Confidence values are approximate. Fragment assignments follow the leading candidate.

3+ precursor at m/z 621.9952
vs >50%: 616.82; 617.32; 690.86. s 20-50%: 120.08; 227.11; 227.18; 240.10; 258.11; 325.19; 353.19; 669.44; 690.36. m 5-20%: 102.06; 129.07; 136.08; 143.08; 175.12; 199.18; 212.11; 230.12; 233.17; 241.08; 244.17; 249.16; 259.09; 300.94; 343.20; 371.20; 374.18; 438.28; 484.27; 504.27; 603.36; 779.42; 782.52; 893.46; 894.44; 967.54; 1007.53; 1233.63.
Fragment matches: 175.12 [y1+] | 779.42 [y6+] | 894.44 [y7+] | 1007.53 [y8+] | 504.27 [y8++] | 1233.63 [y10+] | 617.32 [y10++] | 690.86 [y11++] | 258.11 [b2+] | 371.20 [b3+] | 240.10 [b2-H2O+] | 241.08 [b2-NH3+] | 353.19 [b3-H2O+] | 102.06 [a1+] | 230.12 [a2+] | 343.20 [a3+] | 199.18 [internal LI-CO] | 227.11 [internal PE] | 227.18 [internal LI] | 374.18 [internal FPE] | 120.08 [F immonium]
Candidate sequences:
  EQLIFPEIDFDKVN(+0.98)R [95%]
Mass error: +12.0 ppm | Bonds covered: 8 of 14 | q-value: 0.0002 | Source protein: Large ribosomal subunit protein uL5 (rplE, A0AB35G0G1) | Observed mass: 1862.964 Da

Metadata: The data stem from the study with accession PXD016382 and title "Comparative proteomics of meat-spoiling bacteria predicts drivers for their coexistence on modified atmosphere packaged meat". Conditions of this sample: material: bacterial cells; medium: meat simulation medium; time: exponential growth phase. Peptides were produced with trypsin as the protease. The peptide ions were fragmented by HCD; the mass spectrometer was Q Exactive HF-X.